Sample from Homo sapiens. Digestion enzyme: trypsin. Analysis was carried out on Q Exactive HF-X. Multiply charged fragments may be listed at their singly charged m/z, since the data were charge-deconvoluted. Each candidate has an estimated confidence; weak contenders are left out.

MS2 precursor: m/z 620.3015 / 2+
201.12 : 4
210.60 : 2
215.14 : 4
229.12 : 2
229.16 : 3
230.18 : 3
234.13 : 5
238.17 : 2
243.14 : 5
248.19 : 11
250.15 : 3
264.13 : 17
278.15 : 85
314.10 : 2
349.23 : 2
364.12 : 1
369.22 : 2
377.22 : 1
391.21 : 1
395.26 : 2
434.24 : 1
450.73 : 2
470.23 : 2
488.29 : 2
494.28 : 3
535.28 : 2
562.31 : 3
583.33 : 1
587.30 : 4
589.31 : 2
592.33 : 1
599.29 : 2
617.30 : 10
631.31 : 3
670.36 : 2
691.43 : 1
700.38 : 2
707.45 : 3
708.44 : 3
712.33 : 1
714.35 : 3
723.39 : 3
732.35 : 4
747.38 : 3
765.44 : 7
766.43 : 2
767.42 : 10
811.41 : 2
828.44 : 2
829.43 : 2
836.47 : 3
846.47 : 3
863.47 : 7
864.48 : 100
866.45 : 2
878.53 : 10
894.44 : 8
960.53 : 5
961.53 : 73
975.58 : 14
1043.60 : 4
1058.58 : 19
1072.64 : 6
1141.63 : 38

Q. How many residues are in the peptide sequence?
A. Residue count: 11.

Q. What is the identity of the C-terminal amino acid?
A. Lysine [K].

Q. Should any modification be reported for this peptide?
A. Yes. To report: phosphorylation on T1 and a SILAC label on K11.

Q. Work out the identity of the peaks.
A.
- y2 +PK[+4.0251], 248.19
- y3 +F, 395.26
- y7, 767.42
- y8 +P, 864.48
- y9 +P, 961.53
- y10 +P, 1058.58
- y2-18, 230.18
- y8-18, 846.47
- b3-98, 278.15
- b8-98, 747.38
- b9-98, 894.44
- internal PPSST, 470.23
- internal PPSSTF, 617.30

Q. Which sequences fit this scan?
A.
1. T[+79.9663]PPPPSSTFPK[+4.0251] - 0.99

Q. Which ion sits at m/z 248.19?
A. The ion y2 accounts for m/z 248.19: the last 2 residues (PK), charge 1+.

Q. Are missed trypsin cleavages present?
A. Count: 0.